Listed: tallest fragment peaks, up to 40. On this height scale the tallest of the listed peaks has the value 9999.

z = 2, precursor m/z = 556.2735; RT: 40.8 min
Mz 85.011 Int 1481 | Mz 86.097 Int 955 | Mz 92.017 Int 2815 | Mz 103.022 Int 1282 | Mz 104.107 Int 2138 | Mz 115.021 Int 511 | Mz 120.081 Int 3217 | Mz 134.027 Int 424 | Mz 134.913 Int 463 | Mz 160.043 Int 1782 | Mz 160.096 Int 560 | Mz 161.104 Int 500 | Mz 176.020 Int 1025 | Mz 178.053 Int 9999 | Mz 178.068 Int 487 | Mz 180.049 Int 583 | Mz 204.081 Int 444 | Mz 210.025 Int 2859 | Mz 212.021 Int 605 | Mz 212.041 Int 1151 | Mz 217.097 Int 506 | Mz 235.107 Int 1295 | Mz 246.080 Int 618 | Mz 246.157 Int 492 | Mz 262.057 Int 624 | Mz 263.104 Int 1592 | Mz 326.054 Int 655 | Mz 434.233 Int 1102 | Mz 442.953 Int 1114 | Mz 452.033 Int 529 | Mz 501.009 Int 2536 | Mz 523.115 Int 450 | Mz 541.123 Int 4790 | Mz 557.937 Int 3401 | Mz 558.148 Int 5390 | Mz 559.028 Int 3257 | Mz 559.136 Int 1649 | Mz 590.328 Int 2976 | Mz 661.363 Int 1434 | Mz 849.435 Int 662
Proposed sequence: FDSTAGVGRTT, probability 0.80; or another sequence or form, probability 0.20
Observed mass: 1110.532 Da
Annotation: 120.081 [F immonium]; 235.107 [a(2)]; 263.104 [b(2)]; 434.233 [y(4)]; 590.328 [y(6)]; 661.363 [y(7)]; 849.435 [y(9)]

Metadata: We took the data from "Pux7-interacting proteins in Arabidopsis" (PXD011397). Sample origin: Arabidopsis thaliana. The sample: material: seedlings; medium: liquid GM medium; extract: GFP-Trap pull-down eluate. The digesting enzyme was trypsin. Acquisition: HCD on Q Exactive.